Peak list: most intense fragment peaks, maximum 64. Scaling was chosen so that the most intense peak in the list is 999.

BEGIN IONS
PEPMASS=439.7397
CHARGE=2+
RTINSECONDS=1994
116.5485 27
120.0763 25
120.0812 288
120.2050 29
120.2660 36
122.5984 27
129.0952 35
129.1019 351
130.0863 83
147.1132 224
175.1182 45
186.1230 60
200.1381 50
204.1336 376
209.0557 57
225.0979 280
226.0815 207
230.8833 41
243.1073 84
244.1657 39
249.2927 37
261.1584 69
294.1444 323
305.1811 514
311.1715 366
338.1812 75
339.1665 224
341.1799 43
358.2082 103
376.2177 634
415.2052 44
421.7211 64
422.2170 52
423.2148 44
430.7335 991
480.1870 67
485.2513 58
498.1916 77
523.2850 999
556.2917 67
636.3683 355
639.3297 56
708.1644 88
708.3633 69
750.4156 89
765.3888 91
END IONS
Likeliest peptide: QNIFATGK
Reliability: firm
Competing matches: none in contention
Molecular formula: C39H63N11O12
Matched intensity: 77%
Species: Homo sapiens
Precursor neutral mass: 877.465 Da
Peak annotations:
* 120.0812 = F immonium
* 129.1019 = y(1)-H2O
* 130.0863 = y(1)-NH3
* 147.1132 = y(1)
* 186.1230 = y(2)-H2O
* 204.1336 = y(2)
* 225.0979 = b(2)-H2O
* 226.0815 = b(2)-NH3
* 243.1073 = b(2)
* 261.1584 = internal IF
* 305.1811 = y(3)
* 338.1812 = b(3)-H2O
* 339.1665 = b(3)-NH3
* 358.2082 = y(4)-H2O
* 376.2177 = y(4)
* 430.7335 = precursor-H2O²⁺
* 485.2513 = b(4)-H2O
* 523.2850 = y(5)
* 556.2917 = b(5)-H2O
* 636.3683 = y(6)
* 750.4156 = y(7)

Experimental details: The sample originates from Homo sapiens. Ions fragmented via HCD.